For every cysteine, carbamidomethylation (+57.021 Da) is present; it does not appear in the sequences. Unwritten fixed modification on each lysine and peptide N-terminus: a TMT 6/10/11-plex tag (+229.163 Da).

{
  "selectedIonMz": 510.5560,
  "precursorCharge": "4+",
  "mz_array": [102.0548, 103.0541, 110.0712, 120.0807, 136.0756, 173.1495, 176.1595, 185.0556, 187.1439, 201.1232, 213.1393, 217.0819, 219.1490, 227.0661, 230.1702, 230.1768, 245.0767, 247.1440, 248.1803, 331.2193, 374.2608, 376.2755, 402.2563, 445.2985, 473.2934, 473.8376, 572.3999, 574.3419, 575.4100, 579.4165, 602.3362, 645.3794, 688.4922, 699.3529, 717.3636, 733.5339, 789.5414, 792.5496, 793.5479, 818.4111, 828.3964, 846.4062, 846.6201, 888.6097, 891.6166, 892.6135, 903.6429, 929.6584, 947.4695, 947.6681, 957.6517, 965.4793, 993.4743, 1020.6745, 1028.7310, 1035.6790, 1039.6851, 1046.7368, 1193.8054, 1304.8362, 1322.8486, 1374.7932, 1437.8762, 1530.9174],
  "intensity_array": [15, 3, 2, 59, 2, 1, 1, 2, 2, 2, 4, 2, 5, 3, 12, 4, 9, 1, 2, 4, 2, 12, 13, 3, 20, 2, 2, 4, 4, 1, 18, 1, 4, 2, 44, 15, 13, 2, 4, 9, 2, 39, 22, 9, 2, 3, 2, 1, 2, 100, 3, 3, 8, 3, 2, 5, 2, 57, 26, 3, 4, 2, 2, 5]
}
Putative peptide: TAAEN(deam)EFVTLKK [firm]
Modifications: deamidation on N5
Explained intensity: 85%
Backbone bonds with an ion: 11 of 11
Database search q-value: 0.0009
Observed mass: 2038.195 Da
Order not fixed by the main ion series: none
Fragment assignments: 102.0548: immonium E, 120.0807: immonium F, 201.1232: VT internal, 217.0819: EN(deam)-CO internal, 219.1490: FV-CO internal, 227.0661: EN(deam)-H2O internal, 230.1702: intact tag, 245.0767: EN(deam) internal, 247.1440: FV internal, 331.2193: b1, 374.2608: a2, 376.2755: y1, 402.2563: b2, 445.2985: a3, 473.2934: b3, 572.3999: TLK internal, 574.3419: a4, 602.3362: b4, 699.3529: b5-H2O, 717.3636: b5, 733.5339: y2, 818.4111: a6, 828.3964: b6-H2O, 846.4062: b6, 846.6201: y3, 929.6584: y4-H2O, 947.6681: y4, 965.4793: a7, 993.4743: b7, 1028.7310: y5-H2O, 1046.7368: y5, 1193.8054: y6, 1304.8362: y7-H2O, 1322.8486: y7, 1437.8762: y8

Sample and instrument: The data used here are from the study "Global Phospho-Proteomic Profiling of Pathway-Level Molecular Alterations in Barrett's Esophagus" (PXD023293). The sample was taken from Homo sapiens. Digestion was done with trypsin. Data were collected on Q Exactive HF-X. Processing: isotope clusters collapsed and converted to charge 1; other peaks left as measured.